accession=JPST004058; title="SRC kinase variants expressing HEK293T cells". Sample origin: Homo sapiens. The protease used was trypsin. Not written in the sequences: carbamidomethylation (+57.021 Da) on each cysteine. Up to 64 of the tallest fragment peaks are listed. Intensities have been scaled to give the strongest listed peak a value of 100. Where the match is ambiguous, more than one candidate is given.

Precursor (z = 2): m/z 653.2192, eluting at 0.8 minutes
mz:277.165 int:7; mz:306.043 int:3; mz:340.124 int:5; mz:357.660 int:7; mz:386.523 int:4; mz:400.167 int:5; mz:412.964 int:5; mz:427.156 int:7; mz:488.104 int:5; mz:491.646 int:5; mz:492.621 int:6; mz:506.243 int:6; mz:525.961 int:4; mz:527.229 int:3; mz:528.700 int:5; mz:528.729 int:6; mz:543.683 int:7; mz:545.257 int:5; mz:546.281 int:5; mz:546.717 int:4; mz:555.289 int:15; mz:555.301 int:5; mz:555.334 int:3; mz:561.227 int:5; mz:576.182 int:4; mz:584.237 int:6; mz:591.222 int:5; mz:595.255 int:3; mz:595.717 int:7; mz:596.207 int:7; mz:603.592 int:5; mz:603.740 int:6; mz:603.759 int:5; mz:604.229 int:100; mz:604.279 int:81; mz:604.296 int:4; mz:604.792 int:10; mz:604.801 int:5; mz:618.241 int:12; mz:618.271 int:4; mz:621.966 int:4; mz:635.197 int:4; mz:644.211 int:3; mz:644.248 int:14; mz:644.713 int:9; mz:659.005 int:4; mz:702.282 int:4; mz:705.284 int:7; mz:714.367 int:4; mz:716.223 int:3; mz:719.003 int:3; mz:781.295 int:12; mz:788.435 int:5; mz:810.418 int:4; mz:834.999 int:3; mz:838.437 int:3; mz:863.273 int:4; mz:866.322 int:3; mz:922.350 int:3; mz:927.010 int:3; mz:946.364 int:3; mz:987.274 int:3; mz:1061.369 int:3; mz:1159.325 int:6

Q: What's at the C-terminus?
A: K, lysine.

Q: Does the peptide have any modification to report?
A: Yes, the peptide bears phosphorylation on S7.

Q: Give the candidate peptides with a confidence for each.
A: {"DSSHYDS(ph)DGDK": "probable"}

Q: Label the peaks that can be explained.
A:
mz,ion
716.223,y6
427.156,b4
987.274,b8
1159.325,b10
618.241,y6-H3PO4
781.295,y7-H3PO4
543.683,y9-NH3^2
546.717,y10-H3PO4^2
604.229,precursor-H3PO4^2
644.211,precursor-H2O^2
644.713,precursor-NH3^2

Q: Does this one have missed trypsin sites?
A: Zero.

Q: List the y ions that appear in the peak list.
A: y6.